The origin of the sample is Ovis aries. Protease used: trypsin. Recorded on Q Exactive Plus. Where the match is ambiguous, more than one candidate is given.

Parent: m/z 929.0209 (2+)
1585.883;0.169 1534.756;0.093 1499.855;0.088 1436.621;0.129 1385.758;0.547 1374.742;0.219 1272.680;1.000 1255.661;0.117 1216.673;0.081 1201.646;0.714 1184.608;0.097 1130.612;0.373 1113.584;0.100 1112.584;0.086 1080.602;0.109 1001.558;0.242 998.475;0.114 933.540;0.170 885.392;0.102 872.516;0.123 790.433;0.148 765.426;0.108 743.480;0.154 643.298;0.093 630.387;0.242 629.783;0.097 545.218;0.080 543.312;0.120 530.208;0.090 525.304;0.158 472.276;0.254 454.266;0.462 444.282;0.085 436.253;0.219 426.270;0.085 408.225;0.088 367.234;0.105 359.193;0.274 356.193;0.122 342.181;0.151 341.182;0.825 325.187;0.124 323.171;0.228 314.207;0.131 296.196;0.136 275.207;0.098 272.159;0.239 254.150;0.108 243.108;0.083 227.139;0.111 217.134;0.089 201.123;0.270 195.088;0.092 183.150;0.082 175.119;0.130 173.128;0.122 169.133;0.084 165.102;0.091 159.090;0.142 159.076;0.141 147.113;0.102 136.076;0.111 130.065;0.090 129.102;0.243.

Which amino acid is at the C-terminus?
The residue is lysine (K).

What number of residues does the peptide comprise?
It contains 17 residues.

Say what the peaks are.
y(1) +K at 147.113, y(2) +K at 275.207, y(5) +NQL at 630.387, y(6) +I at 743.480, y(7) +E at 872.516, y(8) +E at 1001.558, y(9) +E at 1130.612, y(10) +A at 1201.646, y(11) +A at 1272.680, y(12) +L at 1385.758, y(14) +SL at 1585.883, b(2) +SA at 159.076, b(3) +I at 272.159, b(4) +S at 359.193, b(5) +L at 472.276, y(1)-H2O at 129.102, y(9)-H2O at 1112.584, y(9)-NH3 at 1113.584, y(10)-NH3 at 1184.608, y(11)-NH3 at 1255.661, b(3)-H2O at 254.150, b(4)-H2O at 341.182, b(5)-H2O at 454.266, a(5) at 444.282, internal-IS-CO at 173.128, internal-IS at 201.123, internal-NQ at 243.108, internal-ISL-H2O at 296.196, internal-ISL at 314.207, internal-INQ at 356.193

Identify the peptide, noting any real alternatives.
SAISLLAAEEEINQLKK [99%]